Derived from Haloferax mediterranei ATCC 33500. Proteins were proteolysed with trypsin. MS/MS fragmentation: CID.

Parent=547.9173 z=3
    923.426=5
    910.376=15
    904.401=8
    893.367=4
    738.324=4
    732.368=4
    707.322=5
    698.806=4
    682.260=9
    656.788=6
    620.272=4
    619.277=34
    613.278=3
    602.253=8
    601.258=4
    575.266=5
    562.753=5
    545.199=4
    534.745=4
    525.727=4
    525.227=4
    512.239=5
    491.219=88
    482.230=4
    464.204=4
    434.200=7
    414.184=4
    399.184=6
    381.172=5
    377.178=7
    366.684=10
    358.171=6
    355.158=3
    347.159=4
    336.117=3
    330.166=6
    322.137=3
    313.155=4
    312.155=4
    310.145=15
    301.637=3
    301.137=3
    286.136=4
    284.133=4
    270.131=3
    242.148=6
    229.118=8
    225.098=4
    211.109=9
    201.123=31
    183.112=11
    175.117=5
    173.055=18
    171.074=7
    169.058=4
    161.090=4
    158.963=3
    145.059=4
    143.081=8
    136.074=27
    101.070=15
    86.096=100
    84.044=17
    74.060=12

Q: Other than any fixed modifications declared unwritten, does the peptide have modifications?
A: No modifications to list.

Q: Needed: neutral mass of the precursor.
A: With 1.00728 as the proton mass, (m/z − 1.00728) × 3 = 1640.730 Da.

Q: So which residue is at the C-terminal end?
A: It is arginine (R).

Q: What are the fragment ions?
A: y1 = 175.117, y3 = 377.178, y4 = 434.200, y5 = 491.219, y6 = 619.277, y6²⁺ = 310.145, y7 = 732.368, y7²⁺ = 366.684, y9 = 904.401, y11²⁺ = 562.753, y12²⁺ = 613.278, y13²⁺ = 656.788, y14²⁺ = 707.322, b2 = 229.118, b3 = 330.166, b6 = 575.266, b7 = 738.324, b9 = 910.376, y6-H2O = 601.258, y6-NH3 = 602.253, y6-H2O²⁺ = 301.137, y7-NH3²⁺ = 358.171, y10-H2O²⁺ = 525.227, y10-NH3²⁺ = 525.727, y14-NH3²⁺ = 698.806, b2-H2O = 211.109, b3-H2O = 312.155, b4-H2O = 399.184, a2 = 201.123, internal GS = 145.059, internal GD = 173.055, internal LQ = 242.148, internal TGY = 322.137, internal YGD = 336.117, imm. T = 74.060, imm. E-H2O = 84.044, imm. L/I = 86.096, imm. Q = 101.070, imm. Y = 136.074

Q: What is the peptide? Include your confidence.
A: EVTSTGYGDLQGGSDR
Certainty: confident